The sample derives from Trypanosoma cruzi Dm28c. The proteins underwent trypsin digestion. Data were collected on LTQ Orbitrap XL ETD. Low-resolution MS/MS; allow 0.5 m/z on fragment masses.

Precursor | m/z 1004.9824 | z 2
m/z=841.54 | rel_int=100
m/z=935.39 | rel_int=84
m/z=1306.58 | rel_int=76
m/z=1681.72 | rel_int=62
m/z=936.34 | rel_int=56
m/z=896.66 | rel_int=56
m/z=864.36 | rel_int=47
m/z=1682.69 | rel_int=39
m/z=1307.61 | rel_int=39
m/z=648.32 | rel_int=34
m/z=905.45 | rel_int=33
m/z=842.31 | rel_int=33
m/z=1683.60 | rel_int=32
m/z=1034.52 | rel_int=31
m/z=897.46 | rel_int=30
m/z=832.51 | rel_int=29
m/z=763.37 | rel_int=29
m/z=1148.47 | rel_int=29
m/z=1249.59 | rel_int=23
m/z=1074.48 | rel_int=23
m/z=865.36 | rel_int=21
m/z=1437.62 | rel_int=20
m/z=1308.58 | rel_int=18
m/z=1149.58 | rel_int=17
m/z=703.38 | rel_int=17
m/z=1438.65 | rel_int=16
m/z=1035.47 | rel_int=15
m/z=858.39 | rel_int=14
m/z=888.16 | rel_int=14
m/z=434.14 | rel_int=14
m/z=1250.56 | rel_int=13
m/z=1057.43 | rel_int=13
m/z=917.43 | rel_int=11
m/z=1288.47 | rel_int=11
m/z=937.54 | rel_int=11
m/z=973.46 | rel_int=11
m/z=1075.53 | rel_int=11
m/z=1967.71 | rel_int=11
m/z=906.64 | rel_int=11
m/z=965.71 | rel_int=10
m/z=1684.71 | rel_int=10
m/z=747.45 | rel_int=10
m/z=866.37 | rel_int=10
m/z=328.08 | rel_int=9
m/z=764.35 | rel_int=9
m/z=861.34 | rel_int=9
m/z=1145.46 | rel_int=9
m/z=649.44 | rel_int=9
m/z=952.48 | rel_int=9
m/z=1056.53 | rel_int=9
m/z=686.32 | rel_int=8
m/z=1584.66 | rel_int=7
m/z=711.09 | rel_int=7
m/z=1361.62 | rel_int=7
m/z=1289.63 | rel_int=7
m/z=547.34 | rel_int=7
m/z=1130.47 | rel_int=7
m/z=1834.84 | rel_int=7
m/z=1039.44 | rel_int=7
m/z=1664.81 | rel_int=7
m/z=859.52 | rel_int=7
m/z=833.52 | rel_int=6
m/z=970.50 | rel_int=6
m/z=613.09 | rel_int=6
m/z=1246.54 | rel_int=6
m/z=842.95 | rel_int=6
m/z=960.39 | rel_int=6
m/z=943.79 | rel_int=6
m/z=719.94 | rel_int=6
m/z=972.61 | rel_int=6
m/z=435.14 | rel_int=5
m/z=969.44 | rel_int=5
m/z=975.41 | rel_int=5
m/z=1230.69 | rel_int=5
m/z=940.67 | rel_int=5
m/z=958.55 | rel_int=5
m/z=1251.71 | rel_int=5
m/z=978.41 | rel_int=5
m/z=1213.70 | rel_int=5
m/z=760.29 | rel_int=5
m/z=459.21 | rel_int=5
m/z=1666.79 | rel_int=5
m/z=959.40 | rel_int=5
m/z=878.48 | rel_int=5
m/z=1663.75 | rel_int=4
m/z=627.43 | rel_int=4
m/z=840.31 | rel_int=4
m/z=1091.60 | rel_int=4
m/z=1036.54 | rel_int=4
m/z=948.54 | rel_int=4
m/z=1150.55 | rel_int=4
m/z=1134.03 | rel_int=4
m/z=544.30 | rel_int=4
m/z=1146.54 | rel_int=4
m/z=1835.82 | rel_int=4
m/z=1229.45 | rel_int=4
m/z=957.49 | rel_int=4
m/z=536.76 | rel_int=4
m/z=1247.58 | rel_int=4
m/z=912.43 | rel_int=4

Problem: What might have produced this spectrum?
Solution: AQQPFMGTNVATDTLC(cam)VR - very high, 99%

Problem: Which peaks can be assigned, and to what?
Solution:
328.08  b3
434.14  y3
435.14  y3 iso1
544.30  a5
547.34  y4
648.32  y5
649.44  y5 iso1
686.32  b6-NH3
703.38  b6
760.29  b7
763.37  y6
764.35  y6 iso1
832.51  y15-H2O^2
841.54  y15^2
861.34  b8
864.36  y7
865.36  y7 iso1
905.45  y16^2
917.43  y8-H2O
935.39  y8
936.34  y8 iso1
957.49  b9-H2O
960.39  y17-H2O^2
969.44  y17^2
975.41  b9
1034.52  y9
1035.47  y9 iso1
1056.53  b10-H2O
1057.43  b10-NH3
1074.48  b10
1075.53  b10 iso1
1130.47  y10-H2O
1145.46  b11
1146.54  b11 iso1
1148.47  y10
1149.58  y10 iso1
1229.45  b12-NH3
1246.54  b12
1247.58  b12 iso1
1249.59  y11
1250.56  y11 iso1
1306.58  y12
1307.61  y12 iso1
1361.62  b13
1437.62  y13
1438.65  y13 iso1
1584.66  y14
1663.75  y15-H2O
1664.81  y15-NH3
1681.72  y15
1682.69  y15 iso1
1834.84  b17
1835.82  b17 iso1

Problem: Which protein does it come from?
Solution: RRM domain-containing protein (TCDM_04390, V5B118), residues 27 to 44.

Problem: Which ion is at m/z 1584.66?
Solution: The peak at m/z 1584.66 is assigned to y14, which represents the last 14 residues (FMGTNVATDTLCVR), charge 1+.

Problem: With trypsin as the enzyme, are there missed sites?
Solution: It has none.

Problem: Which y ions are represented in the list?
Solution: y3, y4, y5, y6, y7, y8, y9, y10, y11, y12, y13, y14, y15, y16 and y17.